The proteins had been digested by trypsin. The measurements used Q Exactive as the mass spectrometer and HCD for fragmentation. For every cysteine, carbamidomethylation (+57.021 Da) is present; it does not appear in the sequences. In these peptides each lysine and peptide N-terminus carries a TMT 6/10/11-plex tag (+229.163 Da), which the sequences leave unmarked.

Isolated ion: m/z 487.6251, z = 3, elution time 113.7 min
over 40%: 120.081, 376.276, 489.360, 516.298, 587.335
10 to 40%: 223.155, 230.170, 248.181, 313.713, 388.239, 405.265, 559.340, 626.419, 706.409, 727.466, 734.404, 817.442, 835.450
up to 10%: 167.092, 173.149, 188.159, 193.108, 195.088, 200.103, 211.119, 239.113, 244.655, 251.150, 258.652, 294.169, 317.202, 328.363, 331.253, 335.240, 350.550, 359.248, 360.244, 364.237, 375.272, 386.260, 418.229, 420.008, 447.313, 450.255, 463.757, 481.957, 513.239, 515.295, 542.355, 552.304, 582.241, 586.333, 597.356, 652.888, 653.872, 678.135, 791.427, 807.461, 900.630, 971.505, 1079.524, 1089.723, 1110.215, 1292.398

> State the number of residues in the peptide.
9 residues in total.

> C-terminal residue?
K, that is, lysine.

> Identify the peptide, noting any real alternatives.
* SAQAFTHLK - very high

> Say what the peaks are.
376.276 → y1
489.360 → y2
626.419 → y3
313.713 → y3(2+)
727.466 → y4
364.237 → y4(2+)
317.202 → b1
388.239 → b2
516.298 → b3
587.335 → b4
734.404 → b5
835.450 → b6
359.248 → y1-NH3
817.442 → b6-H2O
360.244 → a2
559.340 → a4
706.409 → a5
807.461 → a6
200.103 → internal AQ
211.119 → internal TH-CO
223.155 → internal HL-CO
239.113 → internal TH
251.150 → internal HL
120.081 → immonium F
230.170 → cleaved tag

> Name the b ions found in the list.
b1, b2, b3, b4, b5 and b6.

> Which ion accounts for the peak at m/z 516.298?
For m/z 516.298, the assignment is b3: the first 3 residues (SAQ), charge 1+.

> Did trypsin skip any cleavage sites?
Count: 0.

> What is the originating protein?
Nuclear RNA export factor 1 (NXF1, Q9UBU9), residues 599 to 607.